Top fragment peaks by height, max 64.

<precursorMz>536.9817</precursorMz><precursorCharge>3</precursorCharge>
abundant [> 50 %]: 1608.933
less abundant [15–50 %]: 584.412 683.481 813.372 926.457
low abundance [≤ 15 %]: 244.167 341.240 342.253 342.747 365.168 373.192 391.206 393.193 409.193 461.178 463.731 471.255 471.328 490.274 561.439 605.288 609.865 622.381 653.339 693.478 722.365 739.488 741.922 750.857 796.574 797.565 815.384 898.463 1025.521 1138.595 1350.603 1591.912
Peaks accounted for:
mz,ion
1608.933,precursor
584.412,y5
683.481,y6
813.372,b6
926.457,b7
1025.521,b8
471.328,y4
653.339,b5
463.731,b7 2+
898.463,a7
490.274,b4
1138.595,b9
373.192,b3-H2O
391.206,b3
244.167,y2
609.865,y10 2+
796.574,y7
Possible identities:
#1 SFRVYC(cam)IVLVKPK: very high
Mods: carbamidomethylation on C6
Explained intensity: 87%
Backbone bonds with an ion: 8 of 12
Taxon: Mus musculus
Measured neutral mass: 1607.923 Da
Residues whose order the peaks leave open: S1-R3, V10-K11, P12-K13

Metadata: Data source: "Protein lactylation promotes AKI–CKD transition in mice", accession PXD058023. The sample under study is from Mus musculus. Sample conditions: material: kidney. Proteins were digested with trypsin. Which instrument? timsTOF Pro. Multiply charged fragments may be listed at their singly charged m/z, since the data were charge-deconvoluted.